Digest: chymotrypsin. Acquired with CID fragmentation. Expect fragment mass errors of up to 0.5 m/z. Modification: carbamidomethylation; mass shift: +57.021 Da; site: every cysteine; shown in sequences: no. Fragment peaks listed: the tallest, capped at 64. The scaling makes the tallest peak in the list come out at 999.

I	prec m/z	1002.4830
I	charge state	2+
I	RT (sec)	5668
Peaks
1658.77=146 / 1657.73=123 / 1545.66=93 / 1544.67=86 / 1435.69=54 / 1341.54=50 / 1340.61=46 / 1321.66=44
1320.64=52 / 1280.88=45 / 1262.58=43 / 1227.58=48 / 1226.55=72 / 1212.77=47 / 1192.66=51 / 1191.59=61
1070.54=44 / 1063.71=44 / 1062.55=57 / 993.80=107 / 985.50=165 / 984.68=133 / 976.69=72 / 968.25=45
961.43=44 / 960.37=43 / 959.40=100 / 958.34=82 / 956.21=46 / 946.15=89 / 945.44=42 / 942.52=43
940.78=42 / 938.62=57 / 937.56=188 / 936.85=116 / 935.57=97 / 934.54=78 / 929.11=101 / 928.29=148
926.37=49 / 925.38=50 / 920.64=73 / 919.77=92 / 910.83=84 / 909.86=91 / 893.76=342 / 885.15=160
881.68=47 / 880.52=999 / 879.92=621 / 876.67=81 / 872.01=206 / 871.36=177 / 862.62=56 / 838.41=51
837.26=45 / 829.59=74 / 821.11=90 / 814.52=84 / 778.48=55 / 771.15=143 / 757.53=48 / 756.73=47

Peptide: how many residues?
Residues: 17.

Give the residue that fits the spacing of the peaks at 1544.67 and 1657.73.
Observed difference: 113.06. Matching residue: leucine or isoleucine (L/I). Residue mass: 113.08.

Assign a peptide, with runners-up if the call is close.
NMPNLNEEQRNGFIQSL
Reliability: 99%

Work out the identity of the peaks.
y7 778.48, y8 934.54, y9 1062.55, y10 1191.59, y11 1320.64, y15 2+ 879.92, y16 2+ 945.44, b8 942.52, b9 1070.54, b10 1226.55, b11 1340.61, b13 1544.67, b14 1657.73, b15 2+ 893.76, b8-NH3 925.38, prec-H2O 2+ 993.80, y9 13C 1063.71, y10 13C 1192.66, b10 13C 1227.58, y11 13C 1321.66, b13 13C 1545.66, b14 13C 1658.77

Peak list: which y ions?
y7, y8, y9, y10, y11, y15 and y16.

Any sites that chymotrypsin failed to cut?
2; cleavage was missed after L5 and F13.

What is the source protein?
Immunoglobulin G-binding protein A (spa, P38507, Staphylococcus aureus), residues 113 to 129.

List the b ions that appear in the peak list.
b8, b9, b10, b11, b13, b14 and b15.